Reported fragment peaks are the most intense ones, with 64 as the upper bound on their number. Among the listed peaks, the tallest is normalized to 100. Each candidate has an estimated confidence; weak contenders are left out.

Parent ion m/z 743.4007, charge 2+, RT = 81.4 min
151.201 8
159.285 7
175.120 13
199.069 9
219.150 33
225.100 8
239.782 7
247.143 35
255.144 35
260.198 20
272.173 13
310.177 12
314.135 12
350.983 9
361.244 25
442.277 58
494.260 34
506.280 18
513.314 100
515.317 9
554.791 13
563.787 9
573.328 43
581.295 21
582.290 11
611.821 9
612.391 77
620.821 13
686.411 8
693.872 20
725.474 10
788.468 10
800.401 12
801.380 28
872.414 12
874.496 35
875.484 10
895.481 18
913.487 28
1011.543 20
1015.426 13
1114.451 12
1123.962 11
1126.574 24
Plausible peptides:
  VFLDHSTLPDTLK (prob. 99%)
Modifications: none
Theoretical neutral mass: 1484.7875 Da
Share of listed intensity explained: 41%
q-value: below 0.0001
Neutral mass: 1484.787 Da
Order not fixed by the main ion series: S6-T7, P9-D10, L12-K13
Identified fragments:
151.201 8 ?
159.285 7 ?
175.120 13 ?
199.069 9 ?
219.150 33 a2+
225.100 8 ?
239.782 7 ?
247.143 35 b2+
255.144 35 ?
260.198 20 y2+
272.173 13 ?
310.177 12 ?
314.135 12 PDT internal
350.983 9 ?
361.244 25 y3+
442.277 58 ?
494.260 34 ?
506.280 18 y9++
513.314 100 ?
515.317 9 ?
554.791 13 y10-H2O++
563.787 9 y10++
573.328 43 y5+
581.295 21 ?
582.290 11 ?
611.821 9 y11-NH3++
612.391 77 ?
620.821 13 ?
686.411 8 y6+
693.872 20 y12++
725.474 10 ?
788.468 10 ?
800.401 12 b7+
801.380 28 ?
872.414 12 ?
874.496 35 y8+
875.484 10 ?
895.481 18 b8-H2O+
913.487 28 b8+
1011.543 20 y9+
1015.426 13 ?
1114.451 12 ?
1123.962 11 ?
1126.574 24 y10+

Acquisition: organism=Mus musculus. Peptides were generated by digestion with trypsin. Spectra from Orbitrap Exploris 480, fragmentation method HCD.